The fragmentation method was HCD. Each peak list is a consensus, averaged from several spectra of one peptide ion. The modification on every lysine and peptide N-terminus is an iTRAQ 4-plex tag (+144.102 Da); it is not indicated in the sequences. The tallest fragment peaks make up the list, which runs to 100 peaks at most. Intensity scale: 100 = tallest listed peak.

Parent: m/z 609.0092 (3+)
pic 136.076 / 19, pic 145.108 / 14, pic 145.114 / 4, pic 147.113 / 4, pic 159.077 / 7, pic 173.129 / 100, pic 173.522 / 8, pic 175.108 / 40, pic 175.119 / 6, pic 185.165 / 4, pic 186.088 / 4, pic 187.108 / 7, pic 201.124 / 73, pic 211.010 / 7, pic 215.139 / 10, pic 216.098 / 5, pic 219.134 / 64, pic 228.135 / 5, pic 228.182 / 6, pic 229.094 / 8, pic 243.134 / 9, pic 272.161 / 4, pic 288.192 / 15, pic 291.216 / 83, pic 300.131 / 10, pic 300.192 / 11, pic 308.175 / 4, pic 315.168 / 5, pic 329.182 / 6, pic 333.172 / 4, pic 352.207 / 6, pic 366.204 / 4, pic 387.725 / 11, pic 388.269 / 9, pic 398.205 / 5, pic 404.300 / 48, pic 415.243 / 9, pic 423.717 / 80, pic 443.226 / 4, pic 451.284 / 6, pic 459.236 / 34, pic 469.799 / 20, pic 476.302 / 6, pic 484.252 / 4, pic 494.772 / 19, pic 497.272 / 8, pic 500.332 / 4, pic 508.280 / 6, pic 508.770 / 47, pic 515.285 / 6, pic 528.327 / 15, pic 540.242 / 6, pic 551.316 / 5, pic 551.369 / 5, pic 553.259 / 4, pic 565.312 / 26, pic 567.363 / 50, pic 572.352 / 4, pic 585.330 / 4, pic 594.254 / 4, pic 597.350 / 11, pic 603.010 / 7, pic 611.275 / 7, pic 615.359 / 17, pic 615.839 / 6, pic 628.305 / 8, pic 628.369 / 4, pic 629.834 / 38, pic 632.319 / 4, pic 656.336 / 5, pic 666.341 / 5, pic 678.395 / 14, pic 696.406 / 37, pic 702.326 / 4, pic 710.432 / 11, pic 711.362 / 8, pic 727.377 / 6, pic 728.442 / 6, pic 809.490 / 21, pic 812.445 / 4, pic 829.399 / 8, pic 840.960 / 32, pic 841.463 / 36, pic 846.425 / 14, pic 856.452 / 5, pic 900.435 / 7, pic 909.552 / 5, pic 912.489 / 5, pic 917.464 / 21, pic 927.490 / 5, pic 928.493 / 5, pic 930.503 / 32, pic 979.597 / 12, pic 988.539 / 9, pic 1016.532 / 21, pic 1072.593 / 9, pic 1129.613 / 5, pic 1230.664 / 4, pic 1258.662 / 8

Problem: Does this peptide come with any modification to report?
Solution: No modification to report.

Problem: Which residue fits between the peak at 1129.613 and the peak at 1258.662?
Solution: Peak-to-peak difference 129.049; matches glutamate (E), residue mass 129.043.

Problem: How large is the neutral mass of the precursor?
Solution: Computed: 1824.006 Da. Method: (m/z − 1.00728) × 3.

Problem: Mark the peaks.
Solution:
| m/z | ion |
|---|---|
| 136.076 | immonium Y |
| 145.108 | whole tag |
| 215.139 | int LE-CO |
| 243.134 | int LE |
| 291.216 | y1 |
| 333.172 | b2 |
| 366.204 | b5++ |
| 404.300 | y2 |
| 423.717 | b6++ |
| 459.236 | b7++ |
| 508.770 | b8++ |
| 565.312 | b9++ |
| 567.363 | y3 |
| 585.330 | b4-NH3 |
| 603.010 | p-H2O+++ |
| 629.834 | b10++ |
| 678.395 | y4-H2O |
| 696.406 | y4 |
| 711.362 | b11++ |
| 809.490 | y5 |
| 812.445 | y12++ |
| 829.399 | b6-NH3 |
| 846.425 | b6 |
| 900.435 | b7-NH3 |
| 917.464 | b7 |
| 979.597 | y7 |
| 988.539 | a8 |
| 1016.532 | b8 |
| 1129.613 | b9 |
| 1230.664 | a10 |
| 1258.662 | b10 |

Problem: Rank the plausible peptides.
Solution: GMLREDAVLEYLK
Match confidence: 99%
Alternative assignments: none found

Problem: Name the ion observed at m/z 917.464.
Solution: m/z 917.464, ion b7, the first 7 residues (GMLREDA), charge 1+.

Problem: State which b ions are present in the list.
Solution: b2, b5, b6, b7, b8, b9, b10 and b11.

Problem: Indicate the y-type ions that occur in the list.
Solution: y1, y2, y3, y4, y5, y7 and y12.